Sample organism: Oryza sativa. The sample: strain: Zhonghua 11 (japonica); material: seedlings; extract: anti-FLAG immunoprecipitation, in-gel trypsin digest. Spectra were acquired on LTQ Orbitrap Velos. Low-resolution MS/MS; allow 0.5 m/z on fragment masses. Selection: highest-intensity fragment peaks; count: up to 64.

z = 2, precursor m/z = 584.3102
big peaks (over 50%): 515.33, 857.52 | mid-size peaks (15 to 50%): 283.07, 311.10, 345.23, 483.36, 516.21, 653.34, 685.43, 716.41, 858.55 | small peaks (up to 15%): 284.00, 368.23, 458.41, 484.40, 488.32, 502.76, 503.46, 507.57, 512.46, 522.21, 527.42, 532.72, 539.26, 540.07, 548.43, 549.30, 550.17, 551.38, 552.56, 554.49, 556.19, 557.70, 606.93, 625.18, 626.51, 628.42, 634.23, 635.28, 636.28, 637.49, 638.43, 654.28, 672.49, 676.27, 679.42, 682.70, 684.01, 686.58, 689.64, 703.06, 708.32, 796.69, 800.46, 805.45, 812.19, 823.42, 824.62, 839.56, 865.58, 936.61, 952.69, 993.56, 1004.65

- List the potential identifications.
  #1 YFGDK[Acetyl]LGRK[Acetyl] [very high, 98%]

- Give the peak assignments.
  345.23  y2
515.33  y4
685.43  y5
800.46  y6
857.52  y7
1004.65  y8
502.76  y8++
311.10  b2
368.23  b3
653.34  b5
823.42  b7
839.56  y7-H2O
635.28  b5-H2O
805.45  b7-H2O
283.07  a2
516.21  y4 13C
654.28  b5 13C
686.58  y5 13C
858.55  y7 13C

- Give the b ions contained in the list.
  b2, b3, b5 and b7.